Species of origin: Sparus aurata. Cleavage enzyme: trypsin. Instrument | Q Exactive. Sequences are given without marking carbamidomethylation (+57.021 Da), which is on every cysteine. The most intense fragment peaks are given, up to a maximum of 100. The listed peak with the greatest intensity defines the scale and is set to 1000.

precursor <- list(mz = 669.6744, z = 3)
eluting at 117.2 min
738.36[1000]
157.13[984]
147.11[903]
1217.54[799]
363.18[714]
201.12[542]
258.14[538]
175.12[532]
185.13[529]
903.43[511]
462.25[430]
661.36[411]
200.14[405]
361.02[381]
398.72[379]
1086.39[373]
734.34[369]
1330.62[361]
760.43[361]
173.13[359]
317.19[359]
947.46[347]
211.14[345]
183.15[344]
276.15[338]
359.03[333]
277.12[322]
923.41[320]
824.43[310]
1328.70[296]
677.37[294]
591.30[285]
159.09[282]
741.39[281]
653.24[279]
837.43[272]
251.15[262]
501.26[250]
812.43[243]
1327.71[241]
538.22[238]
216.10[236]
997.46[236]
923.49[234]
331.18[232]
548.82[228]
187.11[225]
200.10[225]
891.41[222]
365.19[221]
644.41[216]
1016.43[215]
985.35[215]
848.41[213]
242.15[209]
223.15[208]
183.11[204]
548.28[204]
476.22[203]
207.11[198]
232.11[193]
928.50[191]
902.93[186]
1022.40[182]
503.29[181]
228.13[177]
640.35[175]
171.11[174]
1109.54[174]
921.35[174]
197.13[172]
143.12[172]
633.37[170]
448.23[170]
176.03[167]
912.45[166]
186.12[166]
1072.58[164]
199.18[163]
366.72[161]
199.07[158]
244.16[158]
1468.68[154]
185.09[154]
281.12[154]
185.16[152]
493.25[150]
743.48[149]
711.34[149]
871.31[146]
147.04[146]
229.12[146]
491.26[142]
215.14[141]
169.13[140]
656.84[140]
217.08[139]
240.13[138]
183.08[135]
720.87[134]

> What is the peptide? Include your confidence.
LAQNLHIGYCVFEVSEK
Certainty: 0.99

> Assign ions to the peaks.
738.36,y6
157.13,a2
147.11,y1
1217.54,y10
363.18,y3
258.14,y2-H2O
185.13,b2
903.43,y15-NH3²⁺
462.25,y4
734.34,y12²⁺
1330.62,y11
947.46,y16²⁺
276.15,y2
677.37,b6
591.30,y5
837.43,y7
997.46,y8
365.19,int(NLH)
902.93,y15-H2O²⁺
493.25,int(QNLH)

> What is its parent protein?
Calpain-1 catalytic subunit-like (LOC115565931, A0A671WT99), residues 418 to 434.

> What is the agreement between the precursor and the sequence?
Error in ppm: +4.1 (calculated m/z 669.6717).

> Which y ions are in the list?
y1, y2, y3, y4, y5, y6, y7, y8, y10, y11, y12 and y16.

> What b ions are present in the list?
b2 and b6.